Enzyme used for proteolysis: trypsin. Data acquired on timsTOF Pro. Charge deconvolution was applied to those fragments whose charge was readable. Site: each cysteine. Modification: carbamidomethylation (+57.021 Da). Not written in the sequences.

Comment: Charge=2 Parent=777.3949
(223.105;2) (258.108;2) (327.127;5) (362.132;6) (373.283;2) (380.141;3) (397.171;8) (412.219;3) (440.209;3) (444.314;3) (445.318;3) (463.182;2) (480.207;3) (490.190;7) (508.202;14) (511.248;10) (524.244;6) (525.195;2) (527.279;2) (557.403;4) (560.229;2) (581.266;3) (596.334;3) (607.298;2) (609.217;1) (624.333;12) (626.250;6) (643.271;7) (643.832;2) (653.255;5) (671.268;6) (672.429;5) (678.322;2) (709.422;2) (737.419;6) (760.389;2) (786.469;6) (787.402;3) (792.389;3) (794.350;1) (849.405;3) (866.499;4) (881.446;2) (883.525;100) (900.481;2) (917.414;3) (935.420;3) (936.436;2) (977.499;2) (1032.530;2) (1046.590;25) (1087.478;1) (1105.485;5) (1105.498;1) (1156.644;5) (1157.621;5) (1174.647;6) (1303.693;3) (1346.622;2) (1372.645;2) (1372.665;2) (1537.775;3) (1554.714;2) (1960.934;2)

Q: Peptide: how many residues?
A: Length: 13 residues.

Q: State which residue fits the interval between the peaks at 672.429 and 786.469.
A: A difference of 114.040 is observed; it matches asparagine (N), residue mass 114.043.

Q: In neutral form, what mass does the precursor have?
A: With 1.00728 as the proton mass, (m/z − 1.00728) × 2 = 1552.775 Da.

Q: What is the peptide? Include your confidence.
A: YSEQYPNDIALLK
Chance of being right: 99%

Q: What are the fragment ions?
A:
* 223.105 = a2
* 258.108 = EQ internal
* 327.127 = PND internal
* 362.132 = b3-H2O
* 373.283 = y3
* 380.141 = b3
* 444.314 = y4
* 480.207 = a4
* 490.190 = b4-H2O
* 508.202 = b4
* 511.248 = PNDIA internal
* 557.403 = y5
* 624.333 = PNDIAL internal
* 643.271 = a5
* 643.832 = y11-NH3^2
* 653.255 = b5-H2O
* 671.268 = b5
* 672.429 = y6
* 786.469 = y7
* 866.499 = y8-NH3
* 883.525 = y8
* 1046.590 = y9
* 1156.644 = y10-H2O
* 1157.621 = y10-NH3
* 1174.647 = y10
* 1303.693 = y11